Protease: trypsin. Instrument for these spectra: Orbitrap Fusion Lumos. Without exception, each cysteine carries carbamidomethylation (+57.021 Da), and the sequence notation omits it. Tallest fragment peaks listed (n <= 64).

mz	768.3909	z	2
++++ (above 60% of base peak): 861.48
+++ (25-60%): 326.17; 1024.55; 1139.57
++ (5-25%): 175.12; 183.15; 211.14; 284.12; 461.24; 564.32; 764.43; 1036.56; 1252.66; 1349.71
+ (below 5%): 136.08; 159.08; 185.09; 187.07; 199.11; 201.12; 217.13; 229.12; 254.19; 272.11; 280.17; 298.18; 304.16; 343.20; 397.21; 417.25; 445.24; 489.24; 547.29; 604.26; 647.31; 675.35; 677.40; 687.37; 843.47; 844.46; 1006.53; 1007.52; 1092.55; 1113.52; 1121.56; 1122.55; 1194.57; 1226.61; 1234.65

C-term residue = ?
The residue is arginine (R).

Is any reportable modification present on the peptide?
Nope.

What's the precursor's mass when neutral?
The expression (m/z − 1.00728) × 2 evaluates to 1534.767 Da.

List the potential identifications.
#1 DAPLDYPSIFLER	near certain, 99%

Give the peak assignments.
y7 = 861.48 | y8 = 1024.55 | y9 = 1139.57 | internal PLD = 326.17 | y10 = 1252.66 | internal PL-28 = 183.15 | internal PL = 211.14 | y6 = 764.43 | internal YPSI = 461.24 | y1 = 175.12 | y4 = 564.32 | b3 = 284.12 | y11 = 1349.71 | internal PLDY = 489.24 | y7-17 = 844.46 | internal LD = 229.12 | internal SI = 201.12 | y3 = 417.25 | y5 = 677.40 | a2 = 159.08 | y8-17 = 1007.52 | internal PSIF = 445.24 | y7-18 = 843.47 | y4-17 = 547.29 | y8-18 = 1006.53 | immonium Y = 136.08 | internal PSI = 298.18 | y9-17 = 1122.55 | y10-18 = 1234.65 | b2 = 187.07 | y9-18 = 1121.56 | y11^2 = 675.35 | b4 = 397.21 | internal PSI-18 = 280.17 | y2 = 304.16 | internal PS = 185.09 | internal PSIFLE = 687.37

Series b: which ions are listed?
b2, b3 and b4.